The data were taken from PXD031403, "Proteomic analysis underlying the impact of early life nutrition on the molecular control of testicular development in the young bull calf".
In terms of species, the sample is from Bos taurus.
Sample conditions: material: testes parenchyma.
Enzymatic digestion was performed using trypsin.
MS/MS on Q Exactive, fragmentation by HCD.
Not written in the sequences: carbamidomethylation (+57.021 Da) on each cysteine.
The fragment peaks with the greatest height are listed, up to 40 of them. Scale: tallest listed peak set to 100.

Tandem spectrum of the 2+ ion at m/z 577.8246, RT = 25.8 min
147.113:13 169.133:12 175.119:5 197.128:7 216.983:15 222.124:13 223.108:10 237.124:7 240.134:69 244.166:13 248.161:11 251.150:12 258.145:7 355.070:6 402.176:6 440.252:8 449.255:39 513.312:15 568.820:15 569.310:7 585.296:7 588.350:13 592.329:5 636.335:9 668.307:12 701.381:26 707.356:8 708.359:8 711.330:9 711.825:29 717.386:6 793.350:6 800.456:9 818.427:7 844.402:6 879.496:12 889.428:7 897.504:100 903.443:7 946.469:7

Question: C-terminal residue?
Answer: K = lysine.

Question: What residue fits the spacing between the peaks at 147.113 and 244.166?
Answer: Observed difference: 97.053. Matching residue: proline (P). Residue mass: 97.053.

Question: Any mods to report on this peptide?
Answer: None to report.

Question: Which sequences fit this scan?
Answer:
1) EKPVGELGTPK, 99%

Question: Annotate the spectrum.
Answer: 147.113 [y(1)], 169.133 [int PV-CO], 197.128 [int PV], 240.134 [b(2)-H2O], 244.166 [y(2)], 258.145 [b(2)], 440.252 [y(9)-H2O++], 449.255 [y(9)++], 568.820 [precursor-H2O++], 569.310 [precursor-NH3++], 701.381 [y(7)], 800.456 [y(8)], 879.496 [y(9)-H2O], 897.504 [y(9)]

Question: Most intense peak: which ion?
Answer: It is y(9) at m/z 897.504: the last 9 residues (PVGELGTPK), charge 1+.